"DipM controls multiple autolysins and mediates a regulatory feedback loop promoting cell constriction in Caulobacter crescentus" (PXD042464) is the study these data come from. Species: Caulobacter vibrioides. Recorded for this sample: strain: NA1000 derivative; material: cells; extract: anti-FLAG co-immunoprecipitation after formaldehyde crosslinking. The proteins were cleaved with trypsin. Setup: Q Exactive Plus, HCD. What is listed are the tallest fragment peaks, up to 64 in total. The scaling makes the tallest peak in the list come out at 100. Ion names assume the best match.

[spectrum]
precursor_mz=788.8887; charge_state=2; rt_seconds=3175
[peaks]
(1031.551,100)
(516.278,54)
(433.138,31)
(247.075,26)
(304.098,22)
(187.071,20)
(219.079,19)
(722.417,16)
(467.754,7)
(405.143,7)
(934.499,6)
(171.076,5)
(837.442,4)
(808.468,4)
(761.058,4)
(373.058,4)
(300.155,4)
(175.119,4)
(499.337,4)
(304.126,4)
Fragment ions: 1031.551 y9, 516.278 y9(2+), 433.138 b4, 247.075 b2, 304.098 b3, 187.071 int GE, 219.079 a2, 722.417 y6, 467.754 y8(2+), 405.143 a4, 934.499 y8, 837.442 y7, 300.155 int GEI, 175.119 y1
Candidate peptides: {"DMGEIPPDSTLVFR": 0.99}
Mods: none | Chemical formula: C69H109N17O23S | Precursor mass error: +1.6 ppm | Matched intensity: 93% | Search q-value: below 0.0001 | From protein: Peptidyl-prolyl cis-trans isomerase (CCNA_02889, A0A0H3CBQ0) | Species: Caulobacter vibrioides